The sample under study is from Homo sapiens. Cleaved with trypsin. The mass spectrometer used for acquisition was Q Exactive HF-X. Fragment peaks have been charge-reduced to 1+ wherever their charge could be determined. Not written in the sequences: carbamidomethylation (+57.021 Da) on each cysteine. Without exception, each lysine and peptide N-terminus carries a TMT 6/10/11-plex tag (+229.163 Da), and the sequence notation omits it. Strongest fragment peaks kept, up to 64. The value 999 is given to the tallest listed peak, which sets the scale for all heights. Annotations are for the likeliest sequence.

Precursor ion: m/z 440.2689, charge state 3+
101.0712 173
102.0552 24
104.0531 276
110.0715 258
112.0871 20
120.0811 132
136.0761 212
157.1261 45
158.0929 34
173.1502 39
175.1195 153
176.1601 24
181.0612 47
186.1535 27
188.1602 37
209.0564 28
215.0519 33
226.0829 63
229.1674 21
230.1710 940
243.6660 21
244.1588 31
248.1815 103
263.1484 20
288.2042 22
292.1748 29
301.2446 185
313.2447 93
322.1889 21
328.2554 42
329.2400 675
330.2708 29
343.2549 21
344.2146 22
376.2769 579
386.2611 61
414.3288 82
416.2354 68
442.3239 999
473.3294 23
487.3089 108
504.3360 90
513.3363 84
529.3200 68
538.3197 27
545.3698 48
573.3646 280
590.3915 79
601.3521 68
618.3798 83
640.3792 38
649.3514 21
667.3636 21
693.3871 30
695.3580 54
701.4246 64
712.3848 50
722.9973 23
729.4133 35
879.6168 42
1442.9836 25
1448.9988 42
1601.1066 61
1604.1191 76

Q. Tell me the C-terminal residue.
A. It is lysine (K).

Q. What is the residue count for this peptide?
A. The peptide is 7 residues long.

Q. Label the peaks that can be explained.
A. 376.2769 is y1; 504.3360 is y2; 618.3798 is y3; 329.2400 is b1; 442.3239 is b2; 573.3646 is b3; 701.4246 is b4; 487.3089 is y2-NH3; 244.1588 is y2-NH3(2+); 601.3521 is y3-NH3; 729.4133 is y4-NH3; 301.2446 is a1; 414.3288 is a2; 545.3698 is a3; 101.0712 is imm. Q; 104.0531 is imm. M; 230.1710 is tag ion

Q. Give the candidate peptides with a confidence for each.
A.
#1 VLMQNQK [99%]